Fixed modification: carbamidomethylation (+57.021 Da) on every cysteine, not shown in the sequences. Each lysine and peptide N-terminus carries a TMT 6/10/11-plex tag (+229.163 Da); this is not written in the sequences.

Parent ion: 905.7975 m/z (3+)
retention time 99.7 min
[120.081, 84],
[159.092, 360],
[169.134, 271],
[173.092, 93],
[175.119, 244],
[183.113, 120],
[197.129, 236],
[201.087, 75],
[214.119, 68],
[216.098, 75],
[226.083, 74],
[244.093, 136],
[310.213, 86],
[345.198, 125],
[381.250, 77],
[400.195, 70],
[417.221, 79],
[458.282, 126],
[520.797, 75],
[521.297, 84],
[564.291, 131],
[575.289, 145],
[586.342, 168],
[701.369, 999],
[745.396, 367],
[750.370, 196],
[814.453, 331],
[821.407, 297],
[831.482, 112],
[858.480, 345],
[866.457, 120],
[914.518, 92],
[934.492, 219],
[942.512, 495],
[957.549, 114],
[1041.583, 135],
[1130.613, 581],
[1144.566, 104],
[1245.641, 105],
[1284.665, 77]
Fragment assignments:
| m/z | ion |
|---|---|
| 175.119 | y(1) |
| 417.221 | y(3) |
| 564.291 | y(4) |
| 750.370 | y(5) |
| 821.407 | y(6) |
| 934.492 | y(7) |
| 1130.613 | y(9) |
| 1245.641 | y(10) |
| 345.198 | b(1) |
| 458.282 | b(2) |
| 586.342 | b(3) |
| 701.369 | b(4) |
| 814.453 | b(5) |
| 942.512 | b(6) |
| 1041.583 | b(7) |
| 1284.665 | b(9) |
| 400.195 | y(3)-NH3 |
| 914.518 | a(6) |
| 169.134 | internal-PV-CO |
| 197.129 | internal-PV |
| 214.119 | internal-VN |
| 216.098 | internal-QD-CO |
| 244.093 | internal-QD |
| 310.213 | internal-PVI |
| 381.250 | internal-PVIA |
| 120.081 | imm. F |
| 159.092 | imm. W |
Peptide candidates:
#1 DLQDLQVNEWDPVIAWFNQR	high
Modifications: only the fixed ones
Mass error: +1.9 ppm
Intensity explained: 76%
Bonds covered: 16 of 19
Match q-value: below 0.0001
Precursor neutral mass: 2714.371 Da
Order not shown by the fragments: N8-E9, P12-V13, N18-Q19

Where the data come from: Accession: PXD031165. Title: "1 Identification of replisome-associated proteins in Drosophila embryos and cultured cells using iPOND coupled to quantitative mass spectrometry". The sample analysed here came from Drosophila melanogaster. Recorded for this sample: extract: iPOND streptavidin pull-down of EdU-labelled nascent chromatin; multiplexed conditions: EdU pulse and thymidine chase replicates. The protease here was trypsin. These are HCD spectra.